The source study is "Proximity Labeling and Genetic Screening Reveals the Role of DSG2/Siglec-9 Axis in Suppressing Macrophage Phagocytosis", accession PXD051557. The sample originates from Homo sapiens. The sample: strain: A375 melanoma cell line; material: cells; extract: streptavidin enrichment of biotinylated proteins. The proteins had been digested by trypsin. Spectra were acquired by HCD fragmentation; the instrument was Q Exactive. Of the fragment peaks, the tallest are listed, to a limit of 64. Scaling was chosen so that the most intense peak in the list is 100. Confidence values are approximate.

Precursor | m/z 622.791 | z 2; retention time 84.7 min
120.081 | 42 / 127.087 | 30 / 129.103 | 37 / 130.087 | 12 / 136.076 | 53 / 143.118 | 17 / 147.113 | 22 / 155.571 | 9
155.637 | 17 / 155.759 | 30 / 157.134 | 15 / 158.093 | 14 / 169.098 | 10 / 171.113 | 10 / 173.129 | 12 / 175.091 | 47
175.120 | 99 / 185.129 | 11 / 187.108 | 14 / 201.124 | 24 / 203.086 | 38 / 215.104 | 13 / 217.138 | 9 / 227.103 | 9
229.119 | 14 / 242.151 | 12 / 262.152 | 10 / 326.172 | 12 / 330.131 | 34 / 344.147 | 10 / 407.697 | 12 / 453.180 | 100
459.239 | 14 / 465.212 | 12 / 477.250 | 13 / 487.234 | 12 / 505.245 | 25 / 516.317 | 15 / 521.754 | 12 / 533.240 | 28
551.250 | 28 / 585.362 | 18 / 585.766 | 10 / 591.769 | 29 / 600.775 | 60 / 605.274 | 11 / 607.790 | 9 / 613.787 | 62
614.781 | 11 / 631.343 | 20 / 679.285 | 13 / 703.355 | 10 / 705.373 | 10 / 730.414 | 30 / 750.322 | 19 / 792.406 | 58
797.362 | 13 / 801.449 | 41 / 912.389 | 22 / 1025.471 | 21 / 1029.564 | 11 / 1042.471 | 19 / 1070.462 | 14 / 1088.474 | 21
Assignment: AMLDQLMGTSR, carrying a sodium ion in place of a proton (+21.982 Da) at an undetermined site
Confidence: strong
Source protein: Putative RNA-binding protein Luc7-like 2 (LUC7L2, Q9Y383)
Protein positions: 9-19
Fragment annotation:
120.081 | 42 = n/a / 127.087 | 30 = n/a / 129.103 | 37 = n/a / 130.087 | 12 = n/a / 136.076 | 53 = n/a / 143.118 | 17 = n/a / 147.113 | 22 = n/a / 155.571 | 9 = n/a
155.637 | 17 = n/a / 155.759 | 30 = n/a / 157.134 | 15 = n/a / 158.093 | 14 = y1-NH3 / 169.098 | 10 = n/a / 171.113 | 10 = n/a / 173.129 | 12 = n/a / 175.091 | 47 = a2
175.120 | 99 = y1 / 185.129 | 11 = n/a / 187.108 | 14 = n/a / 201.124 | 24 = n/a / 203.086 | 38 = b2 / 215.104 | 13 = n/a / 217.138 | 9 = n/a / 227.103 | 9 = n/a
229.119 | 14 = n/a / 242.151 | 12 = n/a / 262.152 | 10 = y2 / 326.172 | 12 = n/a / 330.131 | 34 = n/a / 344.147 | 10 = n/a / 407.697 | 12 = n/a / 453.180 | 100 = b4
459.239 | 14 = n/a / 465.212 | 12 = y8^2 / 477.250 | 13 = n/a / 487.234 | 12 = n/a / 505.245 | 25 = n/a / 516.317 | 15 = n/a / 521.754 | 12 = y9^2 / 533.240 | 28 = n/a
551.250 | 28 = n/a / 585.362 | 18 = n/a / 585.766 | 10 = n/a / 591.769 | 29 = n/a / 600.775 | 60 = n/a / 605.274 | 11 = n/a / 607.790 | 9 = n/a / 613.787 | 62 = precursor-H2O^2
614.781 | 11 = n/a / 631.343 | 20 = n/a / 679.285 | 13 = n/a / 703.355 | 10 = n/a / 705.373 | 10 = n/a / 730.414 | 30 = n/a / 750.322 | 19 = n/a / 792.406 | 58 = y7
797.362 | 13 = n/a / 801.449 | 41 = n/a / 912.389 | 22 = y8-NH3 / 1025.471 | 21 = y9-NH3 / 1029.564 | 11 = n/a / 1042.471 | 19 = a10 / 1070.462 | 14 = b10 / 1088.474 | 21 = n/a